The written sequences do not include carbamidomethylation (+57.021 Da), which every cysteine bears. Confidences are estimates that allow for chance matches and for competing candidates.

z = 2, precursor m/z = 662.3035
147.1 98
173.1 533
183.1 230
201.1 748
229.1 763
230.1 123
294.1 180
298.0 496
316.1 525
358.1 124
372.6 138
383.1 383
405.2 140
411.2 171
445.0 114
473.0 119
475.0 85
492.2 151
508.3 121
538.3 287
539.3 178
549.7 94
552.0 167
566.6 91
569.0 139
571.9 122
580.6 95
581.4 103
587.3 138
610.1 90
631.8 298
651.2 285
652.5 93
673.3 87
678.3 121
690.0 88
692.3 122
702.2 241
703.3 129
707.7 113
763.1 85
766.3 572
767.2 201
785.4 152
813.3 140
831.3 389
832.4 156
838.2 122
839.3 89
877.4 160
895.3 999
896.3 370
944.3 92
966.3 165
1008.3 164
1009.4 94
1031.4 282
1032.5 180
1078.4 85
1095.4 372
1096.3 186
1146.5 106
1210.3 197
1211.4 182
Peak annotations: 147.1 = y1 | 294.1 = y2 | 538.3 = y4 | 651.2 = y5 | 766.3 = y6 | 895.3 = y7 | 1008.3 = y8 | 1095.4 = y9 | 1210.3 = y10 | 229.1 = b2 | 316.1 = b3 | 673.3 = b6 | 1078.4 = y9-NH3 | 298.0 = b3-H2O | 411.2 = b4-H2O | 201.1 = a2 | 767.2 = y6 isotope | 896.3 = y7 isotope | 1009.4 = y8 isotope | 1096.3 = y9 isotope | 1211.4 = y10 isotope
Top candidate: LDSIEDLDEM(+15.99)K (very high, 99%)
Bonds covered: 9 of 10
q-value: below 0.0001
Protein's organism: Filifactor alocis
Measured neutral mass: 1322.592 Da
Stretches of unproven order: D8-E9

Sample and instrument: Sampled organism(s): Filifactor alocis. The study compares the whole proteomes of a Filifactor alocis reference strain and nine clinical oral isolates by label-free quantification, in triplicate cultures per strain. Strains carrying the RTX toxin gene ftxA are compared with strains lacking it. The enzyme used for digestion was trypsin. Spectra from Orbitrap Fusion, fragmentation method HCD. MS2 resolution: low (0.5 m/z tolerance).